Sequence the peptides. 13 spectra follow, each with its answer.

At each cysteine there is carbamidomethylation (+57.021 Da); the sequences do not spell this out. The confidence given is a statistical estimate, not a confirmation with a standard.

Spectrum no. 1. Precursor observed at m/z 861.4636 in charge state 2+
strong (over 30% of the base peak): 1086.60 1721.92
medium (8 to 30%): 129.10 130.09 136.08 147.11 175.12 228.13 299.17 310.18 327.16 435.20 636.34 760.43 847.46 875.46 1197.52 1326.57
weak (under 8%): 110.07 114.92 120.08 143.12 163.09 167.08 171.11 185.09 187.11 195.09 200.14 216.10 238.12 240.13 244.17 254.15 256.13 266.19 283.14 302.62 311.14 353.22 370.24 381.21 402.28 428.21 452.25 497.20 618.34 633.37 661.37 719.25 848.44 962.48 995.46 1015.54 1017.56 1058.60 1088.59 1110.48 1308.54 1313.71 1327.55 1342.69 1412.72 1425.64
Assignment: RYDILVSPAAPSAAYK
Conf.: firm
Molecular formula: C79H124N20O23; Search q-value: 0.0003
Peak labels: 129.10 (y1-H2O), 130.09 (y1-NH3), 136.08 (Imm-Y), 147.11 (y1), 238.12 (int(SPA-H2O)), 240.13 (int(PAA)), 256.13 (int(SPA)), 310.18 (y2), 327.16 (int(SPAA)), 381.21 (y3), 435.20 (b3), 452.25 (y4), 633.37 (a5), 636.34 (y6), 661.37 (b5), 760.43 (b6), 847.46 (b7), 875.46 (y9), 962.48 (y10), 1015.54 (b9), 1058.60 (a10), 1086.60 (b10), 1721.92 (prec)

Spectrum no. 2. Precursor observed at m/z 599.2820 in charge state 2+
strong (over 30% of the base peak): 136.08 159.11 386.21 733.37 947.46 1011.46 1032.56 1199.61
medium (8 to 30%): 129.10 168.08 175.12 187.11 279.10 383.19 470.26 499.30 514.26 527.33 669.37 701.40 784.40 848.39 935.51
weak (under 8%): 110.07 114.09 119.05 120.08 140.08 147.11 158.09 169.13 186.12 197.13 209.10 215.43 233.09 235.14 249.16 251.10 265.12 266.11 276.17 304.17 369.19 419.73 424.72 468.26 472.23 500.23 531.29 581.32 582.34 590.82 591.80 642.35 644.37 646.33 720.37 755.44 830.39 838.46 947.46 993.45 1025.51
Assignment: SVYDSM(ox)LPNR
Conf.: firm
Molecular formula: C50H80N14O18S; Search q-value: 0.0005
Peak labels: 136.08 (Imm-Y), 158.09 (y1-NH3), 159.11 (a2), 175.12 (y1), 187.11 (b2), 251.10 (int(YD-CO)), 279.10 (int(YD)), 369.19 (y3-NH3), 386.21 (y3), 499.30 (y4), 582.34 (y5-CH4SO), 646.33 (y5), 669.37 (y6-CH4SO), 733.37 (y6), 784.40 (y7-CH4SO), 830.39 (y7-H2O), 848.39 (y7), 947.46 (y8-CH4SO), 993.45 (y8-H2O), 1011.46 (y8)

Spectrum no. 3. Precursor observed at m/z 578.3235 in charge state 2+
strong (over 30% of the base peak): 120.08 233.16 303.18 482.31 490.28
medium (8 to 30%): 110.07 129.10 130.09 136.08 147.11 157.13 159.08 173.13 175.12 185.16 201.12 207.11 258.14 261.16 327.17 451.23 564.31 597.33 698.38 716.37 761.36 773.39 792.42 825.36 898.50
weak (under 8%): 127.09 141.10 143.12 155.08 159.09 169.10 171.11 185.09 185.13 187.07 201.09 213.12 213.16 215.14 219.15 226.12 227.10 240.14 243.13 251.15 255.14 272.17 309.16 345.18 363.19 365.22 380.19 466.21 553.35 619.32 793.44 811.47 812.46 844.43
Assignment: SGLSLTDPLPR
Conf.: firm
Molecular formula: C50H86N14O17; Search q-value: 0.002
Peak labels: 175.12 (y1), 240.14 (b3-H2O), 255.14 (y2-NH3), 258.14 (b3), 272.17 (y2), 327.17 (b4-H2O), 345.18 (b4), 482.31 (y4), 597.33 (y5), 698.38 (y6), 811.47 (y7), 898.50 (y8)

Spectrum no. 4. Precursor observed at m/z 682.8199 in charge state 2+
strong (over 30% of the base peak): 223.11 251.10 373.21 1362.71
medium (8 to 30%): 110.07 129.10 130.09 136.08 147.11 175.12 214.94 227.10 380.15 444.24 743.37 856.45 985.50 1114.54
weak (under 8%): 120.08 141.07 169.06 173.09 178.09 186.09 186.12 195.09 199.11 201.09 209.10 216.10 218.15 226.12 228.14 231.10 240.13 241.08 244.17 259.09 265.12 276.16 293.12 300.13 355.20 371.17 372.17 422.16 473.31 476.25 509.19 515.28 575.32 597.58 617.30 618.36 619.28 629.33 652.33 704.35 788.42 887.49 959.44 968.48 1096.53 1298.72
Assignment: SYEELNNAAPEK
Conf.: firm
Molecular formula: C58H89N15O23; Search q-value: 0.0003
Peak labels: 129.10 (y1-H2O), 130.09 (y1-NH3), 136.08 (Imm-Y), 147.11 (y1), 186.09 (int(NA)), 199.11 (int(PE-CO)), 223.11 (a2), 227.10 (int(PE)), 228.14 (int(LN)), 231.10 (int(EE-CO)), 240.13 (int(AAP)), 241.08 (int(EE-H2O)), 251.10 (b2), 259.09 (int(EE)), 276.16 (y2), 293.12 (int(YE)), 300.13 (int(NNA)), 355.20 (y3-H2O), 371.17 (int(NNAA)), 372.17 (int(EEL)), 373.21 (y3), 380.15 (b3), 422.16 (int(YEE)), 444.24 (y4), 509.19 (b4), 515.28 (y5), 629.33 (y6), 743.37 (y7), 856.45 (y8), 985.50 (y9), 1096.53 (y10-H2O), 1114.54 (y10)

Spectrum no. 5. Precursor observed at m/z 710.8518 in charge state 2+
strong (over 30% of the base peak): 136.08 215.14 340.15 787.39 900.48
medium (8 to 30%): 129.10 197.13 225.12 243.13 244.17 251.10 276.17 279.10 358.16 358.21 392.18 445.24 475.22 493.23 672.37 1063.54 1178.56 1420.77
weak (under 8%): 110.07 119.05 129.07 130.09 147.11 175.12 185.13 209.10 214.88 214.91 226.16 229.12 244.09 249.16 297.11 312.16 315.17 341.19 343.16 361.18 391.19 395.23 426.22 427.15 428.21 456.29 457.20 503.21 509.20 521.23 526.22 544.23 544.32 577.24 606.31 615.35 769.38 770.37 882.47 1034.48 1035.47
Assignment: ELDYLDGAVSNPK
Conf.: firm
Molecular formula: C62H97N15O23; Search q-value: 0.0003
Peak labels: 129.07 (int(GA)), 129.10 (y1-H2O), 130.09 (y1-NH3), 136.08 (Imm-Y), 147.11 (y1), 215.14 (a2), 225.12 (b2-H2O), 226.16 (y2-H2O), 229.12 (int(LD)), 243.13 (b2), 244.09 (int(DGA)), 244.17 (y2), 251.10 (int(DY-CO)), 279.10 (int(DY)), 315.17 (int(GAVS)), 340.15 (b3-H2O), 343.16 (int(DGAV)), 358.16 (b3), 358.21 (y3), 392.18 (int(LDY)), 428.21 (y4-NH3), 445.24 (y4), 493.23 (a4), 503.21 (b4-H2O), 521.23 (b4), 615.35 (y6), 672.37 (y7), 769.38 (y8-H2O), 770.37 (y8-NH3), 787.39 (y8), 882.47 (y9-H2O), 900.48 (y9), 1063.54 (y10), 1178.56 (y11)

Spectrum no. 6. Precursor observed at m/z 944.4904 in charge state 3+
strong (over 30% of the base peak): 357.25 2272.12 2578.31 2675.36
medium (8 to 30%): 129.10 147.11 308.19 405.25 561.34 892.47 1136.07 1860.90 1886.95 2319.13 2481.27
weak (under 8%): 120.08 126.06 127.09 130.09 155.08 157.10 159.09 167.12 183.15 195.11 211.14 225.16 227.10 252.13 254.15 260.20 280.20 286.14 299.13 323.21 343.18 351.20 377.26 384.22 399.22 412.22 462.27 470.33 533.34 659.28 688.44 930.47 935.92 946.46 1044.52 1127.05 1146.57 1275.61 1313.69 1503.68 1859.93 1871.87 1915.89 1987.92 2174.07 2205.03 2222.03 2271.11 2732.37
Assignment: VGPPPLPSGGLPGTENSDEARDFALPLK
Conf.: good
Molecular formula: C126H199N33O41; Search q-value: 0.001
Peak labels: 120.08 (Imm-F), 127.09 (int(GP-CO)), 129.10 (a2), 130.09 (y1-NH3), 147.11 (y1), 155.08 (int(GP)), 157.10 (b2), 167.12 (int(PP-CO)), 183.15 (int(PL-CO)), 195.11 (int(PP)), 211.14 (int(PL)), 252.13 (int(GPP)), 254.15 (b3), 260.20 (y2), 299.13 (int(PSGG)), 323.21 (a4), 351.20 (b4), 357.25 (y3), 405.25 (int(PPPL)), 412.22 (int(PSGGL)), 470.33 (y4), 533.34 (a6), 561.34 (b6), 688.44 (y6), 930.47 (y17(2+)), 1127.05 (y22-H2O(2+)), 1136.07 (y22(2+)), 1859.93 (y17), 2174.07 (y21), 2271.11 (y22), 2481.27 (y24), 2578.31 (y25), 2675.36 (y26), 2732.37 (y27)

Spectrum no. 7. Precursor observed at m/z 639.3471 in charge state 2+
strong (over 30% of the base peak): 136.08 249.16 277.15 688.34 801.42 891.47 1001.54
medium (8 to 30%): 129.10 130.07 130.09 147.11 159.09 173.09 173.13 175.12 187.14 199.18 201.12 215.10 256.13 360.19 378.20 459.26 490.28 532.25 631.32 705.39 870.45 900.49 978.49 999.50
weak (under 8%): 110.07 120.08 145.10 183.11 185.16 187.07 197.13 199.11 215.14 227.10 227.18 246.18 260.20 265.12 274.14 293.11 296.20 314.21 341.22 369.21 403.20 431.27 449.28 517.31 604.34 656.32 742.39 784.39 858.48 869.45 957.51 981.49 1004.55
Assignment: YLTVLGVENNR
Conf.: firm
Molecular formula: C56H92N16O18; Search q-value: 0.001
Peak labels: 136.08 (Imm-Y), 173.13 (int(TV-CO)), 175.12 (y1), 183.11 (int(TV-H2O)), 187.14 (int(LT-CO)), 197.13 (int(LT-H2O)), 201.12 (int(TV)), 215.14 (int(LT)), 249.16 (a2), 277.15 (b2), 296.20 (int(LTV-H2O)), 314.21 (int(LTV)), 360.19 (b3-H2O), 378.20 (b3), 403.20 (y3), 459.26 (b4-H2O), 532.25 (y4), 631.32 (y5), 688.34 (y6), 784.39 (y7-NH3), 801.42 (y7), 900.49 (y8), 1001.54 (y9)

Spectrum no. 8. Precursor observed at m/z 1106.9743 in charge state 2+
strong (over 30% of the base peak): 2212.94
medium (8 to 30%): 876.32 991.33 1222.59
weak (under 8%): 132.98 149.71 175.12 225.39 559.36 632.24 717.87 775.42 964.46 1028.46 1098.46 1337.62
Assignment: CAERDEDDFNGESETAVLR
Conf.: good
Molecular formula: C88H137N27O38S; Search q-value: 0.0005
Peak labels: 175.12 (y1), 559.36 (y5), 632.24 (b5), 775.42 (y7), 876.32 (b7), 991.33 (b8), 1098.46 (prec-NH3(2+)), 1222.59 (y11), 1337.62 (y12)

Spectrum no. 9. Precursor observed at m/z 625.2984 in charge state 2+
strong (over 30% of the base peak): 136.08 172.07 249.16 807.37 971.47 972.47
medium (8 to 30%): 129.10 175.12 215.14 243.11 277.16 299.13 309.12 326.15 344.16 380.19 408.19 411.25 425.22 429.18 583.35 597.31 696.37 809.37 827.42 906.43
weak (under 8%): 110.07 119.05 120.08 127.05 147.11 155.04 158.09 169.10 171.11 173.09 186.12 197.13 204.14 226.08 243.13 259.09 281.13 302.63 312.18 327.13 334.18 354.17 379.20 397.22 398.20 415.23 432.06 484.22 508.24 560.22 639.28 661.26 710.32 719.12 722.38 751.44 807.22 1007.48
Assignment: GNATVPAMEMTK
Conf.: firm
Molecular formula: C51H88N14O18S2; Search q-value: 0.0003
Peak labels: 129.10 (y1-H2O), 147.11 (y1), 155.04 (b2-NH3), 172.07 (b2), 226.08 (b3-NH3), 243.11 (b3), 326.15 (b4-H2O), 327.13 (b4-NH3), 344.16 (b4), 379.20 (y3), 425.22 (b5-H2O), 429.18 (int(PAME)), 508.24 (y4), 560.22 (int(PAMEM)), 639.28 (y5), 661.26 (int(PAMEMT)), 710.32 (y6), 807.37 (y7), 906.43 (y8), 1007.48 (y9)

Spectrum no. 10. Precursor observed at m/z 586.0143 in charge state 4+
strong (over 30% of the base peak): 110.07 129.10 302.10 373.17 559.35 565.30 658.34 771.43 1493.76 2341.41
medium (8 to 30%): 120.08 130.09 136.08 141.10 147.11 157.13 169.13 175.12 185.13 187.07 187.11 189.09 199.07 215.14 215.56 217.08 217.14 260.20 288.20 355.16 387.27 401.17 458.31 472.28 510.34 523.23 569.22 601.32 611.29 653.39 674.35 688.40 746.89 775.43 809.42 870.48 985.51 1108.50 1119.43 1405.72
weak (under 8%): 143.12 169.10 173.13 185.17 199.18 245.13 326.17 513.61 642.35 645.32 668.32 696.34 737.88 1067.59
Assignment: KCAERDEDDFNGESETAVLR
Conf.: good
Molecular formula: C94H149N29O39S; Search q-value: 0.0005
Peak labels: 120.08 (Imm-F), 175.12 (y1), 288.20 (y2), 387.27 (y3), 458.31 (y4), 559.35 (y5), 645.32 (b5), 688.40 (y6), 775.43 (y7), 1119.43 (b9)

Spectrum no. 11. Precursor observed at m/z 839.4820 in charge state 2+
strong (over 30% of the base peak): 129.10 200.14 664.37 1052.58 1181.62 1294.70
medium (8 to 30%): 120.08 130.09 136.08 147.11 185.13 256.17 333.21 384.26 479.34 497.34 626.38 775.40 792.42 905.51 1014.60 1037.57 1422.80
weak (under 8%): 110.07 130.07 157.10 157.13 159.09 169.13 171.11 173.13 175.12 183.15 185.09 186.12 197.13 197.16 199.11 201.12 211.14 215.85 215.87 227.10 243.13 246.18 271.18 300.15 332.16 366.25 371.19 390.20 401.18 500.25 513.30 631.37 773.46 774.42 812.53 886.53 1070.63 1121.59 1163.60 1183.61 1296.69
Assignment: IAAKLEFLQPSFSVK
Conf.: firm
Molecular formula: C80H128N18O21; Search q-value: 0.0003
Peak labels: 120.08 (Imm-F), 129.10 (y1-H2O), 130.09 (y1-NH3), 147.11 (y1), 157.10 (int(PS-CO)), 157.13 (a2), 185.09 (int(PS)), 185.13 (b2), 200.14 (int(AK)), 243.13 (int(LE)), 246.18 (y2), 256.17 (b3), 271.18 (int(AAK)), 332.16 (int(PSF)), 333.21 (y3), 366.25 (b4-H2O), 384.26 (b4), 390.20 (int(LEF)), 479.34 (b5-H2O), 497.34 (b5), 626.38 (b6), 664.37 (y6), 773.46 (b7), 775.40 (y7-NH3), 792.42 (y7), 886.53 (b8), 905.51 (y8), 1014.60 (b9), 1052.58 (y9), 1163.60 (y10-H2O), 1181.62 (y10), 1294.70 (y11), 1422.80 (y12)

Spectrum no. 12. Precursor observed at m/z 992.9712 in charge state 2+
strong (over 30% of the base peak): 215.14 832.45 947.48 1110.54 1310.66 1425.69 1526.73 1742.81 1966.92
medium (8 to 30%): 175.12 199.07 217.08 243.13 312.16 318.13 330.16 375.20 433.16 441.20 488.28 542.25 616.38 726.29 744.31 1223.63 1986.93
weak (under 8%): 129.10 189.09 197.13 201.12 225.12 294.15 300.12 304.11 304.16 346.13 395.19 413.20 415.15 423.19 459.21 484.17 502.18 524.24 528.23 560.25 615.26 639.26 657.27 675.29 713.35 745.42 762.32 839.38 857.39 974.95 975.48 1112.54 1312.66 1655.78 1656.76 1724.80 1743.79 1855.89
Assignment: ELSETDSIYDSEKLAER
Conf.: firm
Molecular formula: C83H133N21O35; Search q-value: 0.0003
Peak labels: 175.12 (y1), 189.09 (int(SE-CO)), 199.07 (int(SE-H2O)), 201.12 (int(LS)), 215.14 (a2), 217.08 (int(SE)), 225.12 (b2-H2O), 243.13 (b2), 300.12 (int(SET-H2O)), 304.11 (int(TDS)), 304.16 (y2), 312.16 (b3-H2O), 318.13 (int(SET)), 330.16 (b3), 346.13 (int(ETD)), 375.20 (y3), 433.16 (int(SETD)), 441.20 (b4-H2O), 459.21 (b4), 488.28 (y4), 542.25 (b5-H2O), 560.25 (b5), 616.38 (y5), 657.27 (b6-H2O), 675.29 (b6), 713.35 (y12(2+)), 744.31 (b7-H2O), 745.42 (y6), 762.32 (b7), 832.45 (y7), 857.39 (b8-H2O), 947.48 (y8), 1110.54 (y9), 1223.63 (y10), 1310.66 (y11), 1425.69 (y12), 1526.73 (y13), 1655.78 (y14), 1724.80 (y15-H2O), 1742.81 (y15), 1855.89 (y16)

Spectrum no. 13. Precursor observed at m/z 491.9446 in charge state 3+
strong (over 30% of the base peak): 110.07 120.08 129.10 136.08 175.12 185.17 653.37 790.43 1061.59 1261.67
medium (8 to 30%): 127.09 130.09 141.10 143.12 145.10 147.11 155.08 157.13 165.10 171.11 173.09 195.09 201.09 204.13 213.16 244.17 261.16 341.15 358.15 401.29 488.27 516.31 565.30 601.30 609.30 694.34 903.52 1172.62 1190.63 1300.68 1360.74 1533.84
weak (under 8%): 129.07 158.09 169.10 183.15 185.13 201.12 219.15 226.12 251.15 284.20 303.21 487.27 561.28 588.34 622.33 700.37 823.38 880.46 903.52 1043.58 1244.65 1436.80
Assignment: LVAEGTLHHDIIR
Conf.: firm
Molecular formula: C65H108N20O19; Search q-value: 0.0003
Peak labels: 110.07 (Imm-H), 143.12 (int(VA-CO)), 158.09 (y1-NH3), 171.11 (int(VA)), 173.09 (int(AE-CO)), 175.12 (y1), 185.17 (a2), 201.09 (int(AE)), 213.16 (b2), 251.15 (int(LH)), 284.20 (b3), 401.29 (y3), 516.31 (y4), 622.33 (y11-H2O(2+)), 653.37 (y5), 790.43 (y6), 903.52 (y7), 1043.58 (y9-H2O), 1061.59 (y9), 1172.62 (y10-H2O), 1190.63 (y10), 1261.67 (y11), 1360.74 (y12)

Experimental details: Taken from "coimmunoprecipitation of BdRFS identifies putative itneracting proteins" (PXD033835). This one is from Brachypodium distachyon. Enzyme: trypsin. The experiment used Q Exactive HF as its mass spectrometer. The software merged each recognised isotope cluster into one peak at charge 1.